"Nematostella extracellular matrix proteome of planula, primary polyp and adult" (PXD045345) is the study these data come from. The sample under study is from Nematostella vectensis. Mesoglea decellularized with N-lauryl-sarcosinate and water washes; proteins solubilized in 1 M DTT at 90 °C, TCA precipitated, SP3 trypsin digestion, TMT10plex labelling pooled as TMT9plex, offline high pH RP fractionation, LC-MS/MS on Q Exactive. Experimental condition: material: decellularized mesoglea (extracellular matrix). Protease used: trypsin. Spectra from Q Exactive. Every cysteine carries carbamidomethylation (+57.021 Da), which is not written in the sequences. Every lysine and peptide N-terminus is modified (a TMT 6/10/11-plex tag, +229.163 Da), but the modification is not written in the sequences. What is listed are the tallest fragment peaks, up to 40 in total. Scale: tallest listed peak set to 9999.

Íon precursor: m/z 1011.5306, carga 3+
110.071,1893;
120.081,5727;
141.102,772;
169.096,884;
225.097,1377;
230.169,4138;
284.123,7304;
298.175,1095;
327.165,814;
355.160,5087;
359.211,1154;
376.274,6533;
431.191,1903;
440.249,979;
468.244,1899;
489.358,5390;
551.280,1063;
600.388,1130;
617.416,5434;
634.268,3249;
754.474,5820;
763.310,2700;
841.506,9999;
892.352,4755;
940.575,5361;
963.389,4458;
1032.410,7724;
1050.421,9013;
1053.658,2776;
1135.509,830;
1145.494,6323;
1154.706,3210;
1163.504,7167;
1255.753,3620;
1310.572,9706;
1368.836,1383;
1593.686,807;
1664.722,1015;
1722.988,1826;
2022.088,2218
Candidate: ECDEEASIFPADALTTLVSHQLK
Conf.: 0.99
Lower-ranked matches: none
PTMs: only the fixed ones; Calculated monoisotopic mass: 3031.5578 Da; Precursor mass error: +4.0 ppm; Matched intensity: 96%; Source protein: Pre-rRNA-processing protein TSR1 homolog (NEMVEDRAFT_v1g170367, A7SGF5); Location: 110-132
Explained peaks:
110.071,imm. H
120.081,imm. F
141.102,internal PA-CO
169.096,internal PA
225.097,internal SH
230.169,tag ion
284.123,internal PAD
355.160,internal PADA
359.211,b1
376.274,y1
431.191,internal FPAD
468.244,internal PADAL
489.358,y2
600.388,y3-NH3
617.416,y3
634.268,b3
754.474,y4
763.310,b4
841.506,y5
892.352,b5
940.575,y6
963.389,b6
1032.410,b7-H2O
1050.421,b7
1053.658,y7
1135.509,a8
1145.494,b8-H2O
1154.706,y8
1163.504,b8
1255.753,y9
1310.572,b9
1368.836,y10
1593.686,b12
1664.722,b13
1722.988,y14